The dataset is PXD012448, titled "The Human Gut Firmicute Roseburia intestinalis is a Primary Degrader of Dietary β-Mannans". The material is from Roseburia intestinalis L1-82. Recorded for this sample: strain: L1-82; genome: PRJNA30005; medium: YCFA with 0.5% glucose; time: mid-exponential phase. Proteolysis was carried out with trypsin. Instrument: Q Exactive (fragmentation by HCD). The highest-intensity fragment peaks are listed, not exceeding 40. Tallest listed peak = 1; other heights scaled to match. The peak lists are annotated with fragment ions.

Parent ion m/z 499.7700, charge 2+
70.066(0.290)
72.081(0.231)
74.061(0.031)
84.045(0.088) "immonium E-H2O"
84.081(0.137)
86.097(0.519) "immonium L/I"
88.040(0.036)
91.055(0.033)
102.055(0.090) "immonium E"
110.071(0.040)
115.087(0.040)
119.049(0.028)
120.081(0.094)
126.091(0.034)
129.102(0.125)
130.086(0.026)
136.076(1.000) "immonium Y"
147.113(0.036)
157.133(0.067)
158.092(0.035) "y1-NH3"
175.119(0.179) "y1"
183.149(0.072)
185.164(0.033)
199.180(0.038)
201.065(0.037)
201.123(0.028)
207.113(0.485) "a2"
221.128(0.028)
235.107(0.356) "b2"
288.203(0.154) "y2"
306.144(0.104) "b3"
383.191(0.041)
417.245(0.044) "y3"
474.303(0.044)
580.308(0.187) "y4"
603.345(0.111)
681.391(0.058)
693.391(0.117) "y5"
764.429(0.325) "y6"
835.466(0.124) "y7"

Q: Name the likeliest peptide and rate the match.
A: YAALYELR 99%